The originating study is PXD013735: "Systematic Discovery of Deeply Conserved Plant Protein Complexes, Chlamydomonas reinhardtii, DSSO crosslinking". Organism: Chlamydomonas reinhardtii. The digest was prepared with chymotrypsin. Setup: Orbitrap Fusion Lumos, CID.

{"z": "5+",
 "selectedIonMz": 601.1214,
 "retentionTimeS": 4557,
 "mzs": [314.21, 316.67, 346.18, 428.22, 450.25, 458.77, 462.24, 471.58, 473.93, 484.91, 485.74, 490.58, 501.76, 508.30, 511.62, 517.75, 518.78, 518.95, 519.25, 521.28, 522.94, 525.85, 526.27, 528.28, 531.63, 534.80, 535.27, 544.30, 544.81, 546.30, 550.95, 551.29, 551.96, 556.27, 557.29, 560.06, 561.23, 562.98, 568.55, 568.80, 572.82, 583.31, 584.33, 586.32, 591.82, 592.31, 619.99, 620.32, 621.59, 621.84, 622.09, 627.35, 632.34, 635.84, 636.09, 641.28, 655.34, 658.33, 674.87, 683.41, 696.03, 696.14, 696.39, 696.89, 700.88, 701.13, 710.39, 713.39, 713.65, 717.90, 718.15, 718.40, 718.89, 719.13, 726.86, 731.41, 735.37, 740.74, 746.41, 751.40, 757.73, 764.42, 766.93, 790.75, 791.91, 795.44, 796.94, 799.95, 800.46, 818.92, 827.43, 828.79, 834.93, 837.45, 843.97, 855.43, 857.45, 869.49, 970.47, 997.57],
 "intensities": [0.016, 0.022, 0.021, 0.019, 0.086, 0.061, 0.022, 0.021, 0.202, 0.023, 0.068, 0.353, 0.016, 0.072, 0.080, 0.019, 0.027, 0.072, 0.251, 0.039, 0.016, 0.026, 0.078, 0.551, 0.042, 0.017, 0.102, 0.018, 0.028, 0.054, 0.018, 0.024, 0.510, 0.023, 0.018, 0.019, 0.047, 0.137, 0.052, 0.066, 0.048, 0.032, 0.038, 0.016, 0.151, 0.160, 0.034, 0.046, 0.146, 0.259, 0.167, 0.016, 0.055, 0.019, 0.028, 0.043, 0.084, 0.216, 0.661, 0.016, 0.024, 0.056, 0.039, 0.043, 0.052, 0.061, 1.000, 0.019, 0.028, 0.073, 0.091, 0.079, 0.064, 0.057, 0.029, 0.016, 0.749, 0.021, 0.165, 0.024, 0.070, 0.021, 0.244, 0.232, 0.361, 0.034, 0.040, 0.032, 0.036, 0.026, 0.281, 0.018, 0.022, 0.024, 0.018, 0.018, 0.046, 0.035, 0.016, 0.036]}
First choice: SNAIRESVKSENPGIAFGEVGKVIGEKW
Probability correct: 90%
Alternatives: none
Elemental formula: C133H213N37O42 | Precursor error: +1.2 ppm | Explained intensity: 67% | Protein: Uncharacterized protein (CHLRE_06g261450v5, A8HXE1) | Residues: 72-99 | Order not shown by the fragments: S1-V8, K9-N12, F17-G18, G21-K22, E26-W28
Ions assigned: 316.67 is y5^2 | 450.25 is y12^3 | 458.77 is y8^2 | 462.24 is y3 | 471.58 is b13^3 | 473.93 is y13^3 | 490.58 is b14^3 | 508.30 is y9^2 | 511.62 is y14^3 | 519.25 is y4 | 528.28 is b15^3 | 551.96 is b16^3 | 562.98 is y16^3 | 572.82 is y10^2 | 619.99 is b18^3 | 620.32 is b18^3 M+1 | 632.34 is y5 | 658.33 is b12^2 | 674.87 is y12^2 | 696.03 is b20^3 | 710.39 is y13^2 | 713.39 is y6-H2O | 726.86 is b14-NH3^2 | 731.41 is y6 | 735.37 is b14^2 | 757.73 is b22^3 | 766.93 is y14^2 | 790.75 is b23^3 | 791.91 is b15^2 | 795.44 is y15^2 | 818.92 is b16-NH3^2 | 827.43 is b16^2 | 843.97 is y16^2 | 857.45 is b8